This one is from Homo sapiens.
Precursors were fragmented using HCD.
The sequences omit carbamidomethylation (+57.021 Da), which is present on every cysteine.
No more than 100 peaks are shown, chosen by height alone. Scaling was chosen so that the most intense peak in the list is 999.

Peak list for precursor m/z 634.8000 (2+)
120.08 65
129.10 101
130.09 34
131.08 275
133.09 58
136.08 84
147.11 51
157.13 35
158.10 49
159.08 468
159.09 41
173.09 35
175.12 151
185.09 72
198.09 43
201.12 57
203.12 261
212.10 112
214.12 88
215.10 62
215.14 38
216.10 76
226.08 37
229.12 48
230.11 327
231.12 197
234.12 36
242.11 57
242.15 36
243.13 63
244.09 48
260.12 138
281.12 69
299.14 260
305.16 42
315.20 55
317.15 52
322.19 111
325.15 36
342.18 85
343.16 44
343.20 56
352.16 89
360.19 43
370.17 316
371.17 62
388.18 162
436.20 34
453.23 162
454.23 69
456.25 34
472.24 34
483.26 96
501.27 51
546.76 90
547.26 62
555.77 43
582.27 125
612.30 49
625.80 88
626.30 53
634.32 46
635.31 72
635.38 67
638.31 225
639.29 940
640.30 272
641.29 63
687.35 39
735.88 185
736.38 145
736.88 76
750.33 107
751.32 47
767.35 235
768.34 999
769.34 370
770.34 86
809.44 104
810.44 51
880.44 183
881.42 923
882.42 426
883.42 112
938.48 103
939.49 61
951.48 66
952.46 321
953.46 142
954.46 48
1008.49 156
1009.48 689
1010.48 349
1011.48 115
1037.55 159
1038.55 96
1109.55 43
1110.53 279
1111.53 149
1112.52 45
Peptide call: SATGALEGQ(+0.98)MFR
Confidence: 0.99
Mods: deamidation on Q9; Calculated monoisotopic mass: 1267.5867 Da; Error: -1.0 ppm; Cleavages seen: 10 of 11; Measured neutral mass: 1267.585 Da; Residues whose order the peaks leave open: S1-A2
Labelled peaks:
m/z 120.08: immonium F
m/z 131.08: a2
m/z 159.08: b2
m/z 173.09: int AT
m/z 175.12: y1
m/z 212.10: int ATG-18
m/z 215.14: int LE-28
m/z 230.11: int ATG
m/z 242.11: b3-18
m/z 242.15: int GAL
m/z 243.13: int LE
m/z 260.12: b3
m/z 299.14: b4-18
m/z 305.16: y2-17
m/z 317.15: b4
m/z 322.19: y2
m/z 343.20: int TGAL
m/z 360.19: a5
m/z 370.17: b5-18
m/z 371.17: b5-18 M+1
m/z 388.18: b5
m/z 436.20: y3-17
m/z 453.23: y3
m/z 454.23: y3 M+1
m/z 483.26: b6-18
m/z 501.27: b6
m/z 546.76: y10-18^2+
m/z 547.26: y10-18^2+ M+1
m/z 555.77: y10^2+
m/z 582.27: y4
m/z 612.30: b7-18
m/z 625.80: parent-18^2+
m/z 626.30: parent-18^2+ M+1
m/z 639.29: y5
m/z 640.30: y5 M+1
m/z 641.29: y5 M+2
m/z 750.33: y6-18
m/z 751.32: y6-18 M+1
m/z 768.34: y6
m/z 769.34: y6 M+1
m/z 770.34: y6 M+2
m/z 881.42: y7
m/z 882.42: y7 M+1
m/z 883.42: y7 M+2
m/z 952.46: y8
m/z 953.46: y8 M+1
m/z 954.46: y8 M+2
m/z 1009.48: y9
m/z 1010.48: y9 M+1
m/z 1011.48: y9 M+2
m/z 1110.53: y10
m/z 1111.53: y10 M+1
m/z 1112.52: y10 M+2